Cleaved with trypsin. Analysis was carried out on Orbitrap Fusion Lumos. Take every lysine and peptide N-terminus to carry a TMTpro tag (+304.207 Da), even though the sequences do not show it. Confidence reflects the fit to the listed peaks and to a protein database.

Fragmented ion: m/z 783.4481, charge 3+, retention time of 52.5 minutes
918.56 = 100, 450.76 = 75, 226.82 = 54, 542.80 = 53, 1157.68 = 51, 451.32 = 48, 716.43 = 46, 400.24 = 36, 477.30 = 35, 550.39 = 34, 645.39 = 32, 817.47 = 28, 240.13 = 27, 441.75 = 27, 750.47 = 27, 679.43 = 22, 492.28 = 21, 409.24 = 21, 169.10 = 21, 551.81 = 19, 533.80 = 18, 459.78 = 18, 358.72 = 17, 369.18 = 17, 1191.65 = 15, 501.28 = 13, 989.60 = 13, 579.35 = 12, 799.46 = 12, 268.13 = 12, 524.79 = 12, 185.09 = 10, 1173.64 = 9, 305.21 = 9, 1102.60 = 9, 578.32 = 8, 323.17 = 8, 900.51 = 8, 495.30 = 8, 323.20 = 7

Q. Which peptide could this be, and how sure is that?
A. TAPAATTTTAPAAPAAEVK, probability 0.99

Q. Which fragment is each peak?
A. [(451.32, "y1"), (550.39, "y2"), (679.43, "y3"), (750.47, "y4"), (918.56, "y6"), (459.78, "y6++"), (989.60, "y7"), (495.30, "y7++"), (1157.68, "y9"), (579.35, "y9++"), (477.30, "b2"), (645.39, "b4"), (716.43, "b5"), (817.47, "b6"), (1191.65, "b10"), (799.46, "b6-H2O"), (900.51, "b7-H2O"), (1102.60, "b9-H2O"), (1173.64, "b10-H2O"), (169.10, "AP internal"), (240.13, "APA internal"), (369.18, "PAAE internal"), (305.21, "cleaved tag")]

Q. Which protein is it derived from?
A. Uncharacterized protein (Bd2577, Q6MK36), residues 22 to 40.

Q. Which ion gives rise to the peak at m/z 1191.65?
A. m/z 1191.65 is identified as b10, representing the first 10 residues (TAPAATTTTA), charge 1+.

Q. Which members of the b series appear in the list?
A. b2, b4, b5, b6 and b10.